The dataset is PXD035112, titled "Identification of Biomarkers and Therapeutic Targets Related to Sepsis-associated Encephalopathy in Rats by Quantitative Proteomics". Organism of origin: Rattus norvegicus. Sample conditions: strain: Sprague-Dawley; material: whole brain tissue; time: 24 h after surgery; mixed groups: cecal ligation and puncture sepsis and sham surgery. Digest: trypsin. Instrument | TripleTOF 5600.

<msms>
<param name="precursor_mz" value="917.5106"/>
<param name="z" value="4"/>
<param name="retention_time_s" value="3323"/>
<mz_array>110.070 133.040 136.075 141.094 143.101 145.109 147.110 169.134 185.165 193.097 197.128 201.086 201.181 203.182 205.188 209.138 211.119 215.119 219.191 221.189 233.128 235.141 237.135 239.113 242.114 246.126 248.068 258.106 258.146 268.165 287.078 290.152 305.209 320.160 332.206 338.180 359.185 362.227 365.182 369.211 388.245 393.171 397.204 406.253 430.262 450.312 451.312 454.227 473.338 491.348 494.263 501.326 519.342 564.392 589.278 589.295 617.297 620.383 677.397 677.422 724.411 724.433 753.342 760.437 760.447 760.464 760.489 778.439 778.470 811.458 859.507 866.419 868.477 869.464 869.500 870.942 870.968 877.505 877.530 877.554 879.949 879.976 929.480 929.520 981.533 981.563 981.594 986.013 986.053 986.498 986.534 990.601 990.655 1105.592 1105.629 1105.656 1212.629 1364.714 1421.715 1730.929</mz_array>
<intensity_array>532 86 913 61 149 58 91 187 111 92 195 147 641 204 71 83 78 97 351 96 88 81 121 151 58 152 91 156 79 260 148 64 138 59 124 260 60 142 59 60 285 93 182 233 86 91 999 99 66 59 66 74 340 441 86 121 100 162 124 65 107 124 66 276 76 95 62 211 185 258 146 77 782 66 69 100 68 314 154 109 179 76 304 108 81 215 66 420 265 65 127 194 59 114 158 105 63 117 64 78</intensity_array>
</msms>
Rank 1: (itraq8)-TLTGTVIDSGDGVTHVIPVAEGYVIGSC(cam)IK(itraq8)
Confidence in the match: near certain
Theoretical neutral mass: 3665.9800 Da
Precursor error: +9.1 ppm
Share of listed intensity explained: 54%
Observed mass: 3666.013 Da
Stretches of unproven order: S9-D11, V13-H15, P18-G22, Y23-V24
Peak annotations:
110.07: immonium H
133.04: immonium C(cam)
136.08: immonium Y
197.13: PV internal
201.09: AE internal
239.11: TH internal
248.07: SC(cam) internal
258.11: AEG internal
268.17: PVA internal
305.21: whole tag
320.16: GYV internal
338.18: VTH internal
397.20: PVAE internal
406.25: b(1)+
451.31: y(1)+
454.23: PVAEG internal
491.35: a(2)+
501.33: b(2)-H2O+
519.34: b(2)+
564.39: y(2)+
620.38: b(3)+
677.42: b(4)+
724.43: y(3)+
760.45: b(5)-H2O+
778.47: b(5)+
811.46: y(4)+
859.51: b(6)-H2O+
868.48: y(5)+
870.97: b(15)-H2O++
877.53: b(6)+
879.95: b(15)++
929.48: b(16)++
981.56: y(6)+
986.05: b(17)++
990.60: b(7)+
1105.63: b(8)+
1212.63: b(22)++
1364.71: b(11)+
1421.72: b(12)+